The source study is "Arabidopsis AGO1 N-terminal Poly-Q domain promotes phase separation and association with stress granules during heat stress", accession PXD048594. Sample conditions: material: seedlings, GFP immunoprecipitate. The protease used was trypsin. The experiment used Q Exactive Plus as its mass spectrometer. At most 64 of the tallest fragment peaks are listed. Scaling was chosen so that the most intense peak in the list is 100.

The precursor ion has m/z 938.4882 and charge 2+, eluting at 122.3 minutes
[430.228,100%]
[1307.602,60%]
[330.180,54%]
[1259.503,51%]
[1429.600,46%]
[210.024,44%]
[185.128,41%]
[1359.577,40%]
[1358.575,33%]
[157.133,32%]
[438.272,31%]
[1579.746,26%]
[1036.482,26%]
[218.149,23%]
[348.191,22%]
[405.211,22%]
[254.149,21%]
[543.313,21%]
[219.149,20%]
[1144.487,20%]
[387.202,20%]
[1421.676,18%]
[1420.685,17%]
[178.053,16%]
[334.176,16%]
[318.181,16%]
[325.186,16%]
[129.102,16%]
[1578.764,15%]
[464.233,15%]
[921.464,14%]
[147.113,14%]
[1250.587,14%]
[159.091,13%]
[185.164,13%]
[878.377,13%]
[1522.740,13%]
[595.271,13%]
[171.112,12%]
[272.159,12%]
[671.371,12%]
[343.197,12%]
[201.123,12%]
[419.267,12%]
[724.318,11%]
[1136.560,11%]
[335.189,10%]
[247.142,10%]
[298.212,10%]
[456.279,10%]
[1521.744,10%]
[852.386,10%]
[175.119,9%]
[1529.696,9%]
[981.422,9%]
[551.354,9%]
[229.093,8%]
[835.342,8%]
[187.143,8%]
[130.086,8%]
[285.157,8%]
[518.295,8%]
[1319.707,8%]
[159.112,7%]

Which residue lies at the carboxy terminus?
The residue is lysine (K).

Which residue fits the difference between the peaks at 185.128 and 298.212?
The residue mass of leucine or isoleucine (L/I) is 113.084, which matches the gap of 113.084.

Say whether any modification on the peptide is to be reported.
Negative.

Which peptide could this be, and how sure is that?
AIIGTIGDVDSYQLPDAK - 99%

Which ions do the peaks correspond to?
430.23 y4, 1307.60 y12, 185.13 b2, 157.13 a2, 438.27 b5-H2O, 1036.48 y9, 218.15 y2, 405.21 internal-YQL, 254.15 internal-IGT-H2O, 543.31 y5, 1421.68 y13 isotope, 1420.69 y13, 129.10 y1-H2O, 1578.76 y15, 921.46 y8, 147.11 y1, 1250.59 y11, 1522.74 y14 isotope, 272.16 internal-IGT, 671.37 y6, 201.12 y2-NH3, 298.21 b3, 456.28 b5, 1521.74 y14, 551.35 b6-H2O, 130.09 y1-NH3
Probably mixed in: LSFVAVDYEQEMETSK, charge 2, m/z 938.44; its peaks: 335.19 y3, 348.19 b3, 464.23 y4, 518.30 b5, 595.27 y5, 724.32 y6, 981.42 y8, 1259.50 y10, 1358.58 y11